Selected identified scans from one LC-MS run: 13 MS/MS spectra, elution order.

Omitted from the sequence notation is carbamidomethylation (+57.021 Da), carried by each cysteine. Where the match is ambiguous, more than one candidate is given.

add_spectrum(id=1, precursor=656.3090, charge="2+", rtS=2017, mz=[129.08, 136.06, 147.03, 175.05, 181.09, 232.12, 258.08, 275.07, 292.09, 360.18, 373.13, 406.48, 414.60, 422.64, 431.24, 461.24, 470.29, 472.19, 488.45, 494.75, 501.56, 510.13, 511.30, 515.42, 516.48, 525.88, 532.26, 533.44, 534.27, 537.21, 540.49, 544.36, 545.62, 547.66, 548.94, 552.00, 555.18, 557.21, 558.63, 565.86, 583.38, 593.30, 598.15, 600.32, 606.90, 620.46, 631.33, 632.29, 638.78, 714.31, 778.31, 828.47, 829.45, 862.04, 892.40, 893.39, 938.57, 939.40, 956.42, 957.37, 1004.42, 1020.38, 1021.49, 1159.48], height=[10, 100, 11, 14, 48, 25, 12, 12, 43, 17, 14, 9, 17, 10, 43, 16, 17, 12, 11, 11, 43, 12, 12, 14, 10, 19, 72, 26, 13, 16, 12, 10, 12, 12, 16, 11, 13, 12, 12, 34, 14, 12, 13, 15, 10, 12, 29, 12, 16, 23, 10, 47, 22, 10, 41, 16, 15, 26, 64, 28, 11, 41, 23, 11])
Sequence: YQQNM[Oxidation]VTAQGR, 0.99
Peak assignments: 175.05 is y1+; 232.12 is y2+; 275.07 is b2-NH3+; 292.09 is b2+; 360.18 is y3+; 431.24 is y4+; 532.26 is y5+; 533.44 is y5+ iso1; 565.86 is y10-H2O++; 631.33 is y6+; 632.29 is y6+ iso1; 778.31 is y7+; 892.40 is y8+; 893.39 is y8+ iso1; 1020.38 is y9+; 1021.49 is y9+ iso1

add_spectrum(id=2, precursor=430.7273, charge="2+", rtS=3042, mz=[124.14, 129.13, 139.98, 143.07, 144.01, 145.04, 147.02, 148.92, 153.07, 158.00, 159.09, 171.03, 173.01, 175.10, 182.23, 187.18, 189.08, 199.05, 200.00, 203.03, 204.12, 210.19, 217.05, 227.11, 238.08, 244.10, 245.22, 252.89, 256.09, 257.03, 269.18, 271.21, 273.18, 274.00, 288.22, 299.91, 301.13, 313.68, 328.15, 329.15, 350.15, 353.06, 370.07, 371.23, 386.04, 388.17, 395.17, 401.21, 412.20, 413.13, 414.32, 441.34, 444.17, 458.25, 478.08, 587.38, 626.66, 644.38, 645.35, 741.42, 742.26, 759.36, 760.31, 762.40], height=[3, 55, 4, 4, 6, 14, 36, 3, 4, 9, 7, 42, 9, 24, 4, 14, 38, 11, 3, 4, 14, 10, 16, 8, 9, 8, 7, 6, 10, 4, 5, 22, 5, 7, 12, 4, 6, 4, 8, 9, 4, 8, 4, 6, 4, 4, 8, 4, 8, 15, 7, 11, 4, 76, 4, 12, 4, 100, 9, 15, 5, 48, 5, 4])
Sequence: TDGEGILR, 0.99
Peak assignments: 158.00 is y1-NH3+; 175.10 is y1+; 189.08 is a2+; 199.05 is b2-H2O+; 217.05 is b2+; 256.09 is b3-H2O+; 271.21 is y2-NH3+; 274.00 is b3+; 288.22 is y2+; 401.21 is y3+; 441.34 is y4-NH3+; 458.25 is y4+; 587.38 is y5+; 644.38 is y6+; 645.35 is y6+ iso1; 741.42 is y7-H2O+; 759.36 is y7+; 760.31 is y7+ iso1

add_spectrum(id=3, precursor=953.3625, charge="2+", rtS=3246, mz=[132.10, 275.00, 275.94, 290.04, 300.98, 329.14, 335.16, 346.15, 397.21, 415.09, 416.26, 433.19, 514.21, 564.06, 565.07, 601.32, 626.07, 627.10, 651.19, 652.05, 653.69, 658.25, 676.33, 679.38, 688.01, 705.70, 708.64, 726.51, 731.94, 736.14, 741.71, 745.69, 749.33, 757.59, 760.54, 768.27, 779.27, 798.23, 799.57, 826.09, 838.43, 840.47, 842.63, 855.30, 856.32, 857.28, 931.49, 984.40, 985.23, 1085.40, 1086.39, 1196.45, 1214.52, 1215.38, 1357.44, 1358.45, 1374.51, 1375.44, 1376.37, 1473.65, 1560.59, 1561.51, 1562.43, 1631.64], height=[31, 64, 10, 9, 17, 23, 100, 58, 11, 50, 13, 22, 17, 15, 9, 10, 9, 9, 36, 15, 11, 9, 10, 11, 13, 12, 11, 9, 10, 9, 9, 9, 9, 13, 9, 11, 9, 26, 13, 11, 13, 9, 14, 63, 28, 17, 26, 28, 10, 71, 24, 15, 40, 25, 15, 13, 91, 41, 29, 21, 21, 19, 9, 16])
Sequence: NCASVCETEGFSGGDCR, 0.99
Peak assignments: 275.00 is b2+; 329.14 is b3-NH3+; 335.16 is y2+; 346.15 is b3+; 415.09 is b4-H2O+; 416.26 is b4-H2O+ iso1; 433.19 is b4+; 514.21 is b5-H2O+; 651.19 is y6+; 652.05 is y6+ iso1; 688.01 is y12++; 798.23 is y7+; 855.30 is y8+; 856.32 is y8+ iso1; 984.40 is y9+; 985.23 is y9+ iso1; 1085.40 is y10+; 1086.39 is y10+ iso1; 1196.45 is y11-H2O+; 1214.52 is y11+; 1215.38 is y11+ iso1; 1357.44 is y12-NH3+; 1358.45 is y12-NH3+ iso1; 1374.51 is y12+; 1375.44 is y12+ iso1; 1473.65 is y13+; 1560.59 is y14+; 1561.51 is y14+ iso1; 1631.64 is y15+

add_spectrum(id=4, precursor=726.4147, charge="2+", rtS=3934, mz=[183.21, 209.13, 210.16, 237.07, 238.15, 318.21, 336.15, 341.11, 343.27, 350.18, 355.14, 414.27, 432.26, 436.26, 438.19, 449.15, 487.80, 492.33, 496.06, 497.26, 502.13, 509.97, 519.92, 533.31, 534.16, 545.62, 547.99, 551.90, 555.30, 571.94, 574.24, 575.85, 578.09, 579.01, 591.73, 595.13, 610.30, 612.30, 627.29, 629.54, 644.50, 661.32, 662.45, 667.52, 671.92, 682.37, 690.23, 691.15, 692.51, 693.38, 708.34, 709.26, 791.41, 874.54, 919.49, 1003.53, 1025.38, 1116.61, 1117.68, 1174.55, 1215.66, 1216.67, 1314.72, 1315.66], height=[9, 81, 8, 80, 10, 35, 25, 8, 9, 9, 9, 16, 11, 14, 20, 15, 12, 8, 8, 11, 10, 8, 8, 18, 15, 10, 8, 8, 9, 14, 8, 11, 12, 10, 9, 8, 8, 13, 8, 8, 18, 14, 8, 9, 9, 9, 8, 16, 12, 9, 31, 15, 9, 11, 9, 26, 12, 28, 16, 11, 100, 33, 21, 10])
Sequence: HVVLENVQTATLK, 0.99
Peak assignments: 209.13 is a2+; 237.07 is b2+; 318.21 is b3-H2O+; 336.15 is b3+; 414.27 is y4-H2O+; 432.26 is y4+; 449.15 is b4+; 533.31 is y5+; 661.32 is y6+; 662.45 is y6+ iso1; 791.41 is b7+; 874.54 is y8+; 919.49 is b8+; 1003.53 is y9+; 1116.61 is y10+; 1117.68 is y10+ iso1; 1174.55 is b11-H2O+; 1215.66 is y11+; 1216.67 is y11+ iso1; 1314.72 is y12+; 1315.66 is y12+ iso1

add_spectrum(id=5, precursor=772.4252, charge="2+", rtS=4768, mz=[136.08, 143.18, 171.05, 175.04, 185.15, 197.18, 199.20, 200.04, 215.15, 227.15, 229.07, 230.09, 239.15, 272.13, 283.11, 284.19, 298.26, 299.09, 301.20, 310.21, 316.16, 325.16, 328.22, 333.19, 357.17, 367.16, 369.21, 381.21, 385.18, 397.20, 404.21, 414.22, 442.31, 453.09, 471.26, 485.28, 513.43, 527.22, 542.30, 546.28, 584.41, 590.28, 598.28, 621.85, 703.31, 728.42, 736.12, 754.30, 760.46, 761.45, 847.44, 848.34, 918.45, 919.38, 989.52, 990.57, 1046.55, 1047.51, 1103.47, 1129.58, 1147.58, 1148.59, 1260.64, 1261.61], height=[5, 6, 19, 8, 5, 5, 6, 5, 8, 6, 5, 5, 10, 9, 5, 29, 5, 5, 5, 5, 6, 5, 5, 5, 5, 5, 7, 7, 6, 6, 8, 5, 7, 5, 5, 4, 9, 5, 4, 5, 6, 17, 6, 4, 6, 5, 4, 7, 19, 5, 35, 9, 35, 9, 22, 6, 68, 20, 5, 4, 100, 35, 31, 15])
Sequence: VAIITGAASGIGEASAR, 0.99
Peak assignments: 143.18 is a2+; 171.05 is b2+; 175.04 is y1+; 229.07 is y2-NH3+; 284.19 is b3+; 316.16 is y3-NH3+; 333.19 is y3+; 369.21 is a4+; 397.20 is b4+; 404.21 is y4+; 590.28 is y6+; 703.31 is y7+; 760.46 is y8+; 761.45 is y8+ iso1; 847.44 is y9+; 848.34 is y9+ iso1; 918.45 is y10+; 919.38 is y10+ iso1; 989.52 is y11+; 990.57 is y11+ iso1; 1046.55 is y12+; 1047.51 is y12+ iso1; 1129.58 is y13-H2O+; 1147.58 is y13+; 1148.59 is y13+ iso1; 1260.64 is y14+; 1261.61 is y14+ iso1

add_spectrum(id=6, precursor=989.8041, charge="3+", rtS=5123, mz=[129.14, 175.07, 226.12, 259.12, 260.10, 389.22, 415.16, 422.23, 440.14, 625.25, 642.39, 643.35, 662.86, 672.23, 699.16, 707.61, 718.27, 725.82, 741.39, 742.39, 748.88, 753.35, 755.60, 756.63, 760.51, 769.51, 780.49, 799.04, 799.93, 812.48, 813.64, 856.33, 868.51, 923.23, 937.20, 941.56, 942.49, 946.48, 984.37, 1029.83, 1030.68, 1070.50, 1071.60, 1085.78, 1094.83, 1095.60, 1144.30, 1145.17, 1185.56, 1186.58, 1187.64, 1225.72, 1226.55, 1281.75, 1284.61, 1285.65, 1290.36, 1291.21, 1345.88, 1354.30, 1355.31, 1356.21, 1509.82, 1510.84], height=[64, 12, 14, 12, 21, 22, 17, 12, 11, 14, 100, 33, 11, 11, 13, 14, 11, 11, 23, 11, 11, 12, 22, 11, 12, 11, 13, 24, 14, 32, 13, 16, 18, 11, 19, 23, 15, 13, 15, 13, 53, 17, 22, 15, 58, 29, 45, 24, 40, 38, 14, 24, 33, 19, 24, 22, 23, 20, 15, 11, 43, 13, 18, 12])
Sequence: MKEEYVEGEFESPKVDEEAVPEQLR, 0.99
Peak assignments: 175.07 is y1+; 260.10 is b2+ or b4++; 389.22 is b3+; 625.25 is y16+++ or y5-NH3+; 642.39 is y5+; 643.35 is y5+ iso1; 741.39 is y6+; 742.39 is y6+ iso1; 755.60 is y13++; 769.51 is b13-H2O++; 780.49 is b6+; 799.04 is y14++; 812.48 is y7+; 813.64 is y7+ iso1; 937.20 is y16++; 941.56 is y8+; 942.49 is y8+ iso1; 946.48 is y24+++; 1070.50 is y9+; 1094.83 is y19++; 1144.30 is y20++; 1185.56 is y10+; 1186.58 is y10+ iso1; 1225.72 is y21++; 1284.61 is y11+; 1285.65 is y11+ iso1; 1290.36 is y22++; 1509.82 is y13+; 1510.84 is y13+ iso1

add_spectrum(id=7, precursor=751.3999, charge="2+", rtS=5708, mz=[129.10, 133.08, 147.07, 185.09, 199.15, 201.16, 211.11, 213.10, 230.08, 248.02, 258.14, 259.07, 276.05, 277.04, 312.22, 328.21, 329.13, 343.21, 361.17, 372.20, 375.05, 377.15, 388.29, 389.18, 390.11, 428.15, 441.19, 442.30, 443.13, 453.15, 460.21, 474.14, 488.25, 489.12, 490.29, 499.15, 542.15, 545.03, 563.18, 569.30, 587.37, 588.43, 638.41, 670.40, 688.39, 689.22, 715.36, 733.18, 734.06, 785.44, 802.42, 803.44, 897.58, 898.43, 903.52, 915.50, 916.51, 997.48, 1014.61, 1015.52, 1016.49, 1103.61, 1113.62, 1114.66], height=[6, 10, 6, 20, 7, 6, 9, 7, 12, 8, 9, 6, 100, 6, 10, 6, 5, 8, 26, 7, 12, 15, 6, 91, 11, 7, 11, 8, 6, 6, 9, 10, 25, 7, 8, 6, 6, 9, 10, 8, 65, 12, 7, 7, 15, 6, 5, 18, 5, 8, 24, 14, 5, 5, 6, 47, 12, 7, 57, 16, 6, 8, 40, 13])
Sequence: CDIVVINTPLTEK, 0.95 / CDIVVINTPLETK, 0.05
Two adjacent residues could be the other way round.
Peak assignments for the leading candidate: 129.10 is y1-H2O+; 133.08 is a1+; 147.07 is y1+; 248.02 is a2+; 258.14 is y2-H2O+ or b2-H2O+; 276.05 is b2+; 361.17 is a3+; 377.15 is y3+; 389.18 is b3+; 390.11 is b3+ iso1; 460.21 is a4+; 488.25 is b4+; 489.12 is b4+ iso1; 490.29 is y4+; 569.30 is b5-H2O+ or y5-H2O+; 587.37 is y5+; 588.43 is y5+ iso1; 670.40 is y6-H2O+; 688.39 is y6+; 689.22 is y6+ iso1; 785.44 is y7-NH3+; 802.42 is y7+; 803.44 is y7+ iso1; 915.50 is y8+; 916.51 is y8+ iso1; 997.48 is y9-NH3+; 1014.61 is y9+; 1015.52 is y9+ iso1; 1113.62 is y10+; 1114.66 is y10+ iso1

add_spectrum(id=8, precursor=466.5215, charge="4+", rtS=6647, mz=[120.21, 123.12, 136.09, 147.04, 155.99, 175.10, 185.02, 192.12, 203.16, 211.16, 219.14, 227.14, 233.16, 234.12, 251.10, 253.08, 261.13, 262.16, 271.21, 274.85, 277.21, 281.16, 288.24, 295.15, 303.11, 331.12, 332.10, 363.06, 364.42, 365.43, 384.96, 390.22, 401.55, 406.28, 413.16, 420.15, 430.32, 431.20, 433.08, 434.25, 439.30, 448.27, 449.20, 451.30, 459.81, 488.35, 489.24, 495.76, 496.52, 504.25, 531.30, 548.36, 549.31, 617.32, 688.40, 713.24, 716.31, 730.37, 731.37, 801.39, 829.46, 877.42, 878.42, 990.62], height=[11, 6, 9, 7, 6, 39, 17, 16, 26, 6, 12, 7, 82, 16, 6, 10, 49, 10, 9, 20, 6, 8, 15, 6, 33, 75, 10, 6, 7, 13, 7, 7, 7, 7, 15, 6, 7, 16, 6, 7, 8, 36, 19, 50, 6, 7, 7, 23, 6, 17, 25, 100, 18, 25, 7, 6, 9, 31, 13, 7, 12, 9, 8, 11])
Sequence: LFILNHHDVLIPYLR, 0.99
Peak assignments: 120.21 is immonium F; 136.09 is immonium Y; 175.10 is y1+; 233.16 is a2+; 261.13 is b2+; 271.21 is y2-NH3+; 274.85 is y4++; 288.24 is y2+; 331.12 is b8+++ or y5++; 434.25 is y3-NH3+; 439.30 is b11+++; 451.30 is y3+; 495.76 is b8++; 531.30 is y4-NH3+; 548.36 is y4+; 549.31 is y4+ iso1; 990.62 is b8+

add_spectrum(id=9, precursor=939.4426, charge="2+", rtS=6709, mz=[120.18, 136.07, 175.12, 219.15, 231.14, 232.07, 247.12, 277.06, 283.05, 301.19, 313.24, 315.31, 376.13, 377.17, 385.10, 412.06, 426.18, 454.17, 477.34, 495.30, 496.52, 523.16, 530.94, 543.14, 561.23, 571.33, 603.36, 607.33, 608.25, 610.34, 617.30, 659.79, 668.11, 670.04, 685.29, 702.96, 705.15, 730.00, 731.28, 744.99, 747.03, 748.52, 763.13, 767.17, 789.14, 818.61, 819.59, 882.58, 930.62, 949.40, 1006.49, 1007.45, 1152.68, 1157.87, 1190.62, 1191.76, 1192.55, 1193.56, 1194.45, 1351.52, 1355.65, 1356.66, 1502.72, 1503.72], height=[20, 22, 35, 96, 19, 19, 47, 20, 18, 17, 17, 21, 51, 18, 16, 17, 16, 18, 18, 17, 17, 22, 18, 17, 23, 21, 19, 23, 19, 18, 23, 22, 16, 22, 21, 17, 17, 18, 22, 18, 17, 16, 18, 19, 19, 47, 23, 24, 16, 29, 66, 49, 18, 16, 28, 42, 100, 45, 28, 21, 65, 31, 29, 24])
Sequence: FVEFYGEGMSGLSLADR, 0.99
Peak assignments: 136.07 is immonium Y; 175.12 is y1+; 219.15 is a2+; 247.12 is b2+; 376.13 is b3+; 377.17 is b3+ iso1; 523.16 is b4+; 561.23 is y5+; 731.28 is y7+; 818.61 is y8+; 819.59 is y8+ iso1; 930.62 is p-H2O++; 949.40 is y9+; 1006.49 is y10+; 1007.45 is y10+ iso1; 1192.55 is y12+; 1193.56 is y12+ iso1; 1355.65 is y13+; 1356.66 is y13+ iso1; 1502.72 is y14+; 1503.72 is y14+ iso1

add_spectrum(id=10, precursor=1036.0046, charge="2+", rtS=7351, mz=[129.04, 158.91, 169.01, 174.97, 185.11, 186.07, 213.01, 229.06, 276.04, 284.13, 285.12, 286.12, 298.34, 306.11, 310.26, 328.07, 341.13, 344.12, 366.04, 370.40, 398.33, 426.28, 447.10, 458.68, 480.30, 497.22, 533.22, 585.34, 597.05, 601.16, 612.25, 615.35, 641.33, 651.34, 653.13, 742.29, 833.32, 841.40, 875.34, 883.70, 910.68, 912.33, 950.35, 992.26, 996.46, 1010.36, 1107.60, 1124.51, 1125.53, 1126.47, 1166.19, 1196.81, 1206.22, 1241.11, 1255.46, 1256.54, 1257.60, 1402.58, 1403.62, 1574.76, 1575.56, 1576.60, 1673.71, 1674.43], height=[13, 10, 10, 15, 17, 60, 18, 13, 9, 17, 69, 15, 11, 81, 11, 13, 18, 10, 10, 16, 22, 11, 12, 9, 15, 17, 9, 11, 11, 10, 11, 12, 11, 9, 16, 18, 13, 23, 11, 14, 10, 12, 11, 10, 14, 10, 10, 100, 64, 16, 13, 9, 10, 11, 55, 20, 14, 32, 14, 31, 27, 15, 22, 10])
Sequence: ANVLVGDFMPSVVYTGDMR, 0.99
Peak assignments: 169.01 is b2-NH3+; 174.97 is y1+; 186.07 is b2+; 285.12 is b3+; 306.11 is y2+; 398.33 is b4+; 480.30 is b5-NH3+; 497.22 is b5+; 641.33 is a7+; 651.34 is b7-H2O+; 742.29 is y6+; 841.40 is y7+; 1124.51 is y10+; 1125.53 is y10+ iso1; 1255.46 is y11+; 1256.54 is y11+ iso1; 1402.58 is y12+; 1403.62 is y12+ iso1; 1574.76 is y14+; 1575.56 is y14+ iso1; 1673.71 is y15+

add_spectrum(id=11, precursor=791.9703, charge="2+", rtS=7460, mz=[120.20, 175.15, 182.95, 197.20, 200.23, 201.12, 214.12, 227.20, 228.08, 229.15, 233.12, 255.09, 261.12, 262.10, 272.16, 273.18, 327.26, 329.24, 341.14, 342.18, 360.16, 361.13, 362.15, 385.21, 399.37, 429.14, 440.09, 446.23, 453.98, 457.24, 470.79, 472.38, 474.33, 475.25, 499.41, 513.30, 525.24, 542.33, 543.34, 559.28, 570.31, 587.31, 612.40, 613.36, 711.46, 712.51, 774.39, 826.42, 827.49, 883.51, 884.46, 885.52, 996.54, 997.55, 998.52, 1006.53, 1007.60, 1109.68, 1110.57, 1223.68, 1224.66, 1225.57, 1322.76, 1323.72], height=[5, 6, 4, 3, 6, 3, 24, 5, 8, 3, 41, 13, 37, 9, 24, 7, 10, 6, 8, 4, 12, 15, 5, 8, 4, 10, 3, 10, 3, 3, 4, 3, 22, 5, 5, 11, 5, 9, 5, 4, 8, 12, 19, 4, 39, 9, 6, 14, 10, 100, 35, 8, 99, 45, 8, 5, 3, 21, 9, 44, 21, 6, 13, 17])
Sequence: LFVNILGDVVQIPR, 0.99
Peak assignments: 120.20 is immonium F; 175.15 is y1+; 233.12 is a2+; 255.09 is y2-NH3+; 261.12 is b2+; 272.16 is y2+; 360.16 is b3+; 385.21 is y3+; 446.23 is a4+; 457.24 is b4-NH3+; 474.33 is b4+; 475.25 is b4+ iso1; 513.30 is y4+; 559.28 is a5+; 570.31 is b5-NH3+; 587.31 is b5+; 612.40 is y5+; 613.36 is y5+ iso1; 711.46 is y6+; 712.51 is y6+ iso1; 826.42 is y7+; 883.51 is y8+; 884.46 is y8+ iso1; 996.54 is y9+; 997.55 is y9+ iso1; 1109.68 is y10+; 1110.57 is y10+ iso1; 1223.68 is y11+; 1224.66 is y11+ iso1; 1322.76 is y12+

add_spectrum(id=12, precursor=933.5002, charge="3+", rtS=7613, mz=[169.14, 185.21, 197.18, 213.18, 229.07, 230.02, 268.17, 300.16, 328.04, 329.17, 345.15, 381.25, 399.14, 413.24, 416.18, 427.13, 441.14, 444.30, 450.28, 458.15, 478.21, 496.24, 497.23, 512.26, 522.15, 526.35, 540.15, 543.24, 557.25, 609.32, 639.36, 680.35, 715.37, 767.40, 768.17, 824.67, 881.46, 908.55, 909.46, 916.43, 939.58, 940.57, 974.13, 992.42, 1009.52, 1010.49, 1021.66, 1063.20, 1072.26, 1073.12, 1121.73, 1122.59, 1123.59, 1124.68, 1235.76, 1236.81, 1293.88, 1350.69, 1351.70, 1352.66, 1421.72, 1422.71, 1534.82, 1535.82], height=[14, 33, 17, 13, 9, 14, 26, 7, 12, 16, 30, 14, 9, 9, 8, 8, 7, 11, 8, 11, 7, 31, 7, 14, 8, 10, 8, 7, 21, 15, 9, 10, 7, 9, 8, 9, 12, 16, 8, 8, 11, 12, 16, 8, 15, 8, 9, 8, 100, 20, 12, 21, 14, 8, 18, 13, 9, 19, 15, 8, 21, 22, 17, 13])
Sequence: VLDNDVPVALDILADILQNSKFEEK, 0.99
Peak assignments: 185.21 is a2+; 213.18 is b2+; 300.16 is a3+; 441.14 is y7++; 512.26 is y13+++; 540.15 is b5-NH3+; 557.25 is b5+; 639.36 is b6-NH3+; 680.35 is y5+; 715.37 is y19+++; 767.40 is y6+; 824.67 is y14++ or y22+++; 881.46 is y7+; 974.13 is y17++; 992.42 is y8-NH3+; 1009.52 is y8+; 1010.49 is y8+ iso1; 1063.20 is y19-H2O++; 1072.26 is y19++; 1121.73 is y20++; 1122.59 is y9+; 1123.59 is y9+ iso1; 1235.76 is y10+; 1236.81 is y10+ iso1; 1293.88 is y23++; 1350.69 is y11+; 1351.70 is y11+ iso1; 1421.72 is y12+; 1422.71 is y12+ iso1; 1534.82 is y13+; 1535.82 is y13+ iso1

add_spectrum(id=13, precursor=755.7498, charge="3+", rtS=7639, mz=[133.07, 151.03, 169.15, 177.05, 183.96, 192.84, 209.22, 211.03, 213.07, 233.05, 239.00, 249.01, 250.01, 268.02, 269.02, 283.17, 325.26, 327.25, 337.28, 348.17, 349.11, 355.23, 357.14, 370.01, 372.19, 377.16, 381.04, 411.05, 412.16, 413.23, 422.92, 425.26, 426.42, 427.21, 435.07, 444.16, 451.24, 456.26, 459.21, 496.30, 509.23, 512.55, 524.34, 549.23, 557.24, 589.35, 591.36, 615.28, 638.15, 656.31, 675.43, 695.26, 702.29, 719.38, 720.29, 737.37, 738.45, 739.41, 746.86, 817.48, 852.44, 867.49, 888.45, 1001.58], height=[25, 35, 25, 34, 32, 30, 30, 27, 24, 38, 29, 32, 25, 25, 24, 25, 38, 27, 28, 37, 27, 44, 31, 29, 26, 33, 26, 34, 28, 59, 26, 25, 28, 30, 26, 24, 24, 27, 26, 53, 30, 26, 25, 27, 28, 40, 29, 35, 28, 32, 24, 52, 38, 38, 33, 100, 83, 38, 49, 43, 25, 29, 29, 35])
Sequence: VLDNDVPVALDILADILQNSK, 0.99
Peak assignments: 213.07 is b2+; 348.17 is y3+; 425.26 is b4-NH3+; 459.21 is y4-NH3+; 557.24 is b5+; 589.35 is y5+; 615.28 is y11++; 656.31 is b6+; 702.29 is y6+; 817.48 is y7+; 852.44 is b8+; 888.45 is y8+; 1001.58 is y9+

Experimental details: organism=Solanum lycopersicum. Plastoglobules were isolated from chloroplasts of mature green tomato fruit and chromoplasts of ripe red fruit. Their proteomes were compared to test whether chromoplast plastoglobules act as a carotenoid biosynthesis platform. Two independent biological replicates were analysed per plastid type. Conditions of this sample: strain: Micro-Tom; material: fruit plastoglobules. Protein cleavage by trypsin. For these measurements the instrument was Orbitrap Exploris 480. Fragment tolerance: 0.5 m/z.